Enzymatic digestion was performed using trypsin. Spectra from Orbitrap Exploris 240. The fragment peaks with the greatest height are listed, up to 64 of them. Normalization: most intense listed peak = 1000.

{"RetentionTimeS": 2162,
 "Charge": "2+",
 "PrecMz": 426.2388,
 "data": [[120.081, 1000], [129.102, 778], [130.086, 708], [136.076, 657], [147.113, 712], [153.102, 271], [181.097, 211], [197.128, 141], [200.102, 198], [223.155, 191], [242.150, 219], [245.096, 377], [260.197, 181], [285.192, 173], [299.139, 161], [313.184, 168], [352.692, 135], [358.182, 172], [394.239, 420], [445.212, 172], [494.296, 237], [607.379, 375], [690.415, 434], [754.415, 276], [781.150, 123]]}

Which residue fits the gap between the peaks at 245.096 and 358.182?
The spacing comes out at 113.086. That corresponds to leucine or isoleucine (L/I), residue mass 113.084.

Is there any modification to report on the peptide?
Yes. To be listed: oxidation on M2.

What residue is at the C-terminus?
K (lysine).

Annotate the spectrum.
- y1+ +K, 147.113
- y2+ +L, 260.197
- y4+ +SF, 494.296
- y5+ +L, 607.379
- y6+ +M[+15.9949], 754.415
- b2+ +PM[+15.9949], 245.096
- b3+ +L, 358.182
- b4+ +S, 445.212
- y1-H2O+, 129.102
- y1-NH3+, 130.086
- y6-CH4SO+, 690.415
- b2-CH4SO+, 181.097
- parent-CH4SO++, 394.239
- F immonium, 120.081

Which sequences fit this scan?
PM[+15.9949]LSFLK (99%)